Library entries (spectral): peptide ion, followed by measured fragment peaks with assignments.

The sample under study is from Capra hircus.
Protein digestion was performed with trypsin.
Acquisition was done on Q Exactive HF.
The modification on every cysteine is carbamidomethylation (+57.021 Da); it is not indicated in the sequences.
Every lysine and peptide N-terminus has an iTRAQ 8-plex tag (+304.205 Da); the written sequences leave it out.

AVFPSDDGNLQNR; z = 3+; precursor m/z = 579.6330
110.0712 12
136.0757 15
139.0865 13
141.0916 27
145.1006 24
147.1091 37
149.1166 12
153.1077 12
157.0967 22
159.1040 24
163.1113 17
175.1189 45 y1
201.1820 69
203.1835 61
205.1902 27
219.1920 48
221.1940 34
223.2009 17
286.1512 11
303.1776 33
304.2244 11
305.2080 29
376.2451 100 b1
418.2920 15
447.3184 16 a2
451.3160 20
475.3140 63 b2
491.2888 18
513.3148 18
547.8324 35
562.3473 42
622.3803 16 b3
644.3714 26
701.3685 27 y6
717.4151 14
759.4014 11
790.4600 11
816.3970 14 y7
888.4426 11
1018.4501 18 y9
Confidence in the match: 0.95

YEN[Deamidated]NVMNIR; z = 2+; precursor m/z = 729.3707
128.1184 21
141.0925 33
147.1094 48
159.1039 23
175.1189 60 y1
201.1826 40
203.1836 76
205.1912 12
219.1930 15
221.1948 23
246.0910 11
304.2226 18
305.2092 17
332.1728 11
376.2434 38
385.2200 13 y3-NH3
389.2307 11
468.2712 16 b1
488.2990 25
491.2710 41
533.2864 16 y4
632.3535 12 y5
671.8589 54
704.3715 12
712.3467 18 b3
746.3974 66 y6
826.3868 40 b4
851.4409 18
852.4407 21
861.4260 25 y7
925.4518 14 b5
967.4846 19
990.4672 28 y8
1037.5149 26
1038.5089 53
1122.5214 11
1153.5436 100
1196.6039 14
1311.6674 19
1315.6492 12
Confidence in the match: 0.99

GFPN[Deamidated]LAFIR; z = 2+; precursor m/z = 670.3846
102.0553 6
136.0761 8
141.0923 7
145.1006 9
147.1093 10
159.1044 7
175.1190 39 y1
180.0638 9
197.0900 5
201.1234 6
201.1813 21
203.1843 15
219.1916 9
227.4284 15
233.1667 9 internal-FI-CO
243.0956 11
261.1592 6 internal-FI
271.1783 8 y2-NH3
298.1802 6
305.2076 6
332.2000 7
354.1295 10
362.2299 34 b1
419.2514 10
451.3163 6
481.3018 20 a2
506.3103 7 y4
509.2993 18 b2
579.2808 5
619.3938 100 y5
680.3297 10
688.4191 7
708.3226 18
717.3945 6 y6-NH3
721.3770 18 b4
734.4203 20 y6
821.4063 9
831.4708 17 y7
905.4845 6
1035.5645 33 b7-NH3
Confidence in the match: 0.99

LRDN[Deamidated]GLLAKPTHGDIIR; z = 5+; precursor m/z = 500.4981
110.0714 66 immonium H
139.0867 5
141.0912 6
143.1180 7 internal-GL-CO
145.1006 6
147.1087 10
153.1079 16
171.1132 10 internal-GL
175.1191 20 y1
201.1827 8
203.1840 6
284.1971 6 internal-GLL
287.7013 5 b2^2+
296.7062 8
305.2087 14
309.2220 6
345.2147 22 b3^2+
354.2198 35
355.7011 20 y6^2+
366.7356 18
388.2828 7
401.2875 22 y3
402.7279 100 b4^2+
418.2929 6 b1
431.2386 19 b5^2+
461.2976 6
473.7827 16
487.7807 31 b6^2+
516.3153 6 y4
521.6647 6
530.3262 9
530.9944 18 b9^3+
544.3235 19 b7^2+
573.3362 40 y5
579.8409 11 b8^2+
710.3952 16 y6
787.5376 7
811.4417 10 y7
908.4965 23 y8
974.5554 7 b6
Confidence in the match: 0.99